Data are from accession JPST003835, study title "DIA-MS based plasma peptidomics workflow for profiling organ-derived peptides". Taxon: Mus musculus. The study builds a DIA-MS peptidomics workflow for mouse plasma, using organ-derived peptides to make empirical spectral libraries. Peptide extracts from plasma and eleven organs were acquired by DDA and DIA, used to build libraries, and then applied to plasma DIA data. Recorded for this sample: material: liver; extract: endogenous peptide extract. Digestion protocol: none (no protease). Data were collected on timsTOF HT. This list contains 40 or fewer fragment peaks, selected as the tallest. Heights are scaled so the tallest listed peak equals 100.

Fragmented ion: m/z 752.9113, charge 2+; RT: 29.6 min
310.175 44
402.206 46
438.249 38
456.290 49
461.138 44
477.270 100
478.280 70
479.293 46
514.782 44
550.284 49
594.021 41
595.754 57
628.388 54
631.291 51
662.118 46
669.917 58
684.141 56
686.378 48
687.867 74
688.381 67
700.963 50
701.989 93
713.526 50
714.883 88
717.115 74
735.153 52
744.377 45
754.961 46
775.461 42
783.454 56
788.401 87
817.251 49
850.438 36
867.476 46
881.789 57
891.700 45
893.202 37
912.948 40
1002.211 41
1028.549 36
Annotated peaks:
- y4, 477.270
- b7, 783.454
- b4, 456.290
- b10^2, 514.782
- b10, 1028.549
- y8, 850.438
Candidates:
1. RSVLQAQSASPIFT 90%
Modifications: none; Formula: C66H109N19O21; Mass error: +2.3 ppm; Share of listed intensity explained: 15%; Residues the ladder does not order: R1-L4, Q5-A6, S8-S10, P11-T14